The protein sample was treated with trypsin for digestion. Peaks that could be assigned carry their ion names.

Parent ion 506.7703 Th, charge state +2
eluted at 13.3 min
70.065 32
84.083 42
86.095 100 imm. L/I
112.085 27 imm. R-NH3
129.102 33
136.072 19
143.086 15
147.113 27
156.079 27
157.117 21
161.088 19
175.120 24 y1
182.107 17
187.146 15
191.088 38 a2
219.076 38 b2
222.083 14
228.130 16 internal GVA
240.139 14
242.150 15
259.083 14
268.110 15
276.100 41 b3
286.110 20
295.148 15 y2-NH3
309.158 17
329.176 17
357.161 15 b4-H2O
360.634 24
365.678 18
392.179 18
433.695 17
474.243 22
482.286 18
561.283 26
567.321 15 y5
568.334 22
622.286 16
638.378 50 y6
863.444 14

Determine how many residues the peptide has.
It has 10 residues.

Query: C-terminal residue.
Arginine (R)

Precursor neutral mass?
A neutral mass of 1011.526 Da follows from (m/z − 1.00728) × 2.

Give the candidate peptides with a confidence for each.
* SMGVAIAAHR (confidence 0.99)

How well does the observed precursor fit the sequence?
Computed m/z 506.7715, giving -2.3 ppm error.

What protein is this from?
Uncharacterized protein LOC102654799 (LOC102654799, A0A7M7MWM1), residues 97 to 106.

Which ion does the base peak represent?
You are looking at imm. L/I at m/z 86.095, which corresponds to the immonium ion of leucine or isoleucine.

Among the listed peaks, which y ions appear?
y1, y5 and y6.